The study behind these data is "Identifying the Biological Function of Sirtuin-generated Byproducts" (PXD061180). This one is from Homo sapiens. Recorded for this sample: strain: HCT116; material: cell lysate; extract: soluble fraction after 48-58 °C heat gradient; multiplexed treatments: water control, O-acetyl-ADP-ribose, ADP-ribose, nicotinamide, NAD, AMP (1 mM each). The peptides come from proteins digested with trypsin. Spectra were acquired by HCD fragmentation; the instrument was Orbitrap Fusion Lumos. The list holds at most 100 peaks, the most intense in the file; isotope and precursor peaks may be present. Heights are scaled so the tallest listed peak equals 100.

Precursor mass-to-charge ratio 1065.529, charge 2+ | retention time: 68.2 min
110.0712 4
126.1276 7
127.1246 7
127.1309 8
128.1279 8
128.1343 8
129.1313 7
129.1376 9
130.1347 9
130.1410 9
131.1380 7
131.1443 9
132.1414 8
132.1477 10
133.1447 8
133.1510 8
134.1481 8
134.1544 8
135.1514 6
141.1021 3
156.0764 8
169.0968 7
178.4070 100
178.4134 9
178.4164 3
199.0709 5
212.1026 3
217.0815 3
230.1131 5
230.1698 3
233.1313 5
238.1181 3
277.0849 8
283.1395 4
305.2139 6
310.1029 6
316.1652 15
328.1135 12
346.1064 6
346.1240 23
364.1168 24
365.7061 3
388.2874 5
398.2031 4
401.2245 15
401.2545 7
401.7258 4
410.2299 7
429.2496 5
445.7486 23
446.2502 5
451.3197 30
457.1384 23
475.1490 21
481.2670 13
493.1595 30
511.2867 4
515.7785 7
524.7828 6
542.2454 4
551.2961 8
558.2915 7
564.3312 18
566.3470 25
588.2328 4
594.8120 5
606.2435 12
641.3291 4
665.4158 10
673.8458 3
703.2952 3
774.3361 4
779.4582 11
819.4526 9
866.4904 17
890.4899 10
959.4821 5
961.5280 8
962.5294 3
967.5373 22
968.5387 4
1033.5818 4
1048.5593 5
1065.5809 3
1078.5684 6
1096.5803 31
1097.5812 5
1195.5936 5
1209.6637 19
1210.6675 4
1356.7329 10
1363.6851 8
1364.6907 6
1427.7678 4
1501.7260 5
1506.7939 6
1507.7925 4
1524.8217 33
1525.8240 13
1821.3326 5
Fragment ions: 126.1276 -> tag reporter | 127.1246 -> tag reporter | 127.1309 -> tag reporter | 128.1279 -> tag reporter | 128.1343 -> tag reporter | 129.1313 -> tag reporter | 129.1376 -> tag reporter | 130.1347 -> tag reporter | 130.1410 -> tag reporter | 131.1380 -> tag reporter | 131.1443 -> tag reporter | 132.1414 -> tag reporter | 132.1477 -> tag reporter | 133.1447 -> tag reporter | 133.1510 -> tag reporter | 134.1481 -> tag reporter | 134.1544 -> tag reporter | 135.1514 -> tag reporter | 141.1021 -> PA-CO internal | 169.0968 -> PA internal | 199.0709 -> b2-H2O | 217.0815 -> b2 | 277.0849 -> EM(ox) internal | 305.2139 -> intact tag | 316.1652 -> PAF internal | 328.1135 -> b3-H2O | 346.1064 -> SEM(ox)-H2O internal | 346.1240 -> b3 | 364.1168 -> SEM(ox) internal | 429.2496 -> LPAF internal | 451.3197 -> y1 | 475.1490 -> b4-H2O | 493.1595 -> b4 | 542.2454 -> b5-CH4SO | 558.2915 -> PAFIE internal | 566.3470 -> y2 | 588.2328 -> b5-H2O | 606.2435 -> b5 | 665.4158 -> y3 | 703.2952 -> b6 | 774.3361 -> b7 | 779.4582 -> y4 | 819.4526 -> y12 2+ | 866.4904 -> y5 | 967.5373 -> y6 | 968.5387 -> y6 isotope | 1078.5684 -> y7-H2O | 1096.5803 -> y7 | 1097.5812 -> y7 isotope | 1209.6637 -> y8 | 1210.6675 -> y8 isotope | 1356.7329 -> y9 | 1427.7678 -> y10 | 1524.8217 -> y11 | 1525.8240 -> y11 isotope
Sequences that fit:
1. (ac)-SSEM(ox)LPAFIETSNVDK(tmtpro), probability 99%
PTMs: acetylation on the N-terminus, oxidation on M4 and a TMTpro tag on K16
Calculated monoisotopic mass: 2129.0523 Da
Matched intensity: 60%
Bonds covered: 14 of 15
Protein's organism: Homo sapiens